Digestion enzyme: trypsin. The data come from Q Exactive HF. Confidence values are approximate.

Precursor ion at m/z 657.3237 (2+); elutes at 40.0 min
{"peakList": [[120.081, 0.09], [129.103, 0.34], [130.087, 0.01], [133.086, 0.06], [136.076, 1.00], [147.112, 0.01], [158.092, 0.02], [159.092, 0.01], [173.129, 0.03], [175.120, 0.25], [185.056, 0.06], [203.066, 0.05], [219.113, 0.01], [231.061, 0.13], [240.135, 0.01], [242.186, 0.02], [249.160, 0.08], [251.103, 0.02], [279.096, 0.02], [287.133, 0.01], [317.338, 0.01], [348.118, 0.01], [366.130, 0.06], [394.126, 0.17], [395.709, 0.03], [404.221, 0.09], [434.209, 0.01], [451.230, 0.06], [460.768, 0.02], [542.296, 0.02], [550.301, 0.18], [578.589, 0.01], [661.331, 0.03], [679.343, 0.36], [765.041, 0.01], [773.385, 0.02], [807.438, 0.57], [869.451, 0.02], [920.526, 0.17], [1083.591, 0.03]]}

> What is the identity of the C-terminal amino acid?
R, arginine.

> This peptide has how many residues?
It has 10 residues.

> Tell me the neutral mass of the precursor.
1312.633 Da, from (m/z − 1.00728) × 2.

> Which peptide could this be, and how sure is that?
DDYIKEVFER [high]

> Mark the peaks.
175.12,y1 +R
451.23,y3 +FE
550.30,y4 +V
679.34,y5 +E
807.44,y6 +K
404.22,y6(2+)
920.53,y7 +I
460.77,y7(2+)
1083.59,y8 +Y
542.30,y8(2+)
231.06,b2 +DD
394.13,b3 +Y
158.09,y1-NH3
287.13,y2-NH3
434.21,y3-NH3
661.33,y5-H2O
395.71,y6-NH3(2+)
203.07,a2
366.13,a3
242.19,IK internal
120.08,F immonium
136.08,Y immonium

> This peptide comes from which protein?
RNA-binding protein 8A, putative (PF3D7_1406000, Q8IM34), residues 36 to 45.

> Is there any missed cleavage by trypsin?
Yes: after K5 (1 in all).

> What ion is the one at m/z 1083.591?
m/z 1083.591 is identified as y8, representing the last 8 residues (YIKEVFER), charge 1+.